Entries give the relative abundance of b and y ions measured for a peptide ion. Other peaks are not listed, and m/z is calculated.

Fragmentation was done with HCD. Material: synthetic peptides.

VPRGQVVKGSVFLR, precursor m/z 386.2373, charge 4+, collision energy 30
[
(175.1190,120) y1
(218.1394,20) y3²⁺
(269.6584,90) b5²⁺
(288.2030,150) y2
(319.1927,10) b6²⁺
(403.7478,140) y7²⁺
(435.2714,260) y3
(449.2736,20) y12³⁺
(453.2820,20) y8²⁺
(481.6245,999) y13³⁺
(504.8011,50) b10²⁺
(534.3398,70) y4
(538.3096,340) b5
(595.3562,20) y11²⁺
(621.3719,110) y5
(637.3780,330) b6
(678.3933,609) y6
(736.4464,40) b7
(806.4883,270) y7
(905.5567,20) y8
]

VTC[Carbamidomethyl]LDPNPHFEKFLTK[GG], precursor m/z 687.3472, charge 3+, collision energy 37
[
(201.1234,400) b2
(261.1557,999) y1
(362.2034,909) y2
(475.2875,140) y3
(582.3140,210) y8²⁺
(622.3559,100) y4
(630.8404,300) y9²⁺
(736.3882,370) y11²⁺
(750.4509,120) y5
(850.4437,200) y13²⁺
(879.4935,110) y6
(1026.5619,280) y7
(1163.6207,180) y8
(1260.6736,340) y9
]

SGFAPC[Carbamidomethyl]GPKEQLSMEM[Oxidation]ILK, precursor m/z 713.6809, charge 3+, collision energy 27
[
(145.0608,20) b2
(147.1128,40) y1
(260.1969,30) y2
(292.1292,350) b3
(363.1663,110) b4
(373.2809,20) y3
(520.3163,10) y4
(580.2637,20) b11²⁺
(649.3589,30) y5
(683.3594,10) y11²⁺
(731.8859,20) y12²⁺
(745.8420,20) b14²⁺
(760.3965,80) y13²⁺
(780.3994,30) y6
(810.3633,10) b15²⁺
(840.4119,80) y14²⁺
(867.4315,140) y7
(888.9383,999) y15²⁺
(924.4568,270) y16²⁺
(980.5155,50) y8
(997.9910,40) y17²⁺
(1026.5018,30) y18²⁺
(1031.4615,10) b10
(1108.5741,20) y9
(1159.5200,20) b11
(1237.6167,10) y10
(1272.6041,10) b12
]

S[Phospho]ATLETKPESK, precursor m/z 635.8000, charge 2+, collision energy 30
[
(147.1128,120) y1
(234.1448,559) y2
(239.0428,50) b2
(340.0904,310) b3
(363.1874,40) y3
(460.2402,759) y4
(466.2584,180) y8²⁺
(516.7822,410) y9²⁺
(552.3008,150) y10²⁺
(582.2171,40) b5
(588.3351,230) y5
(683.2648,40) b6
(689.3828,629) y6
(818.4254,999) y7
(931.5095,549) y8
(1032.5571,110) y9
(1037.4551,70) b9
]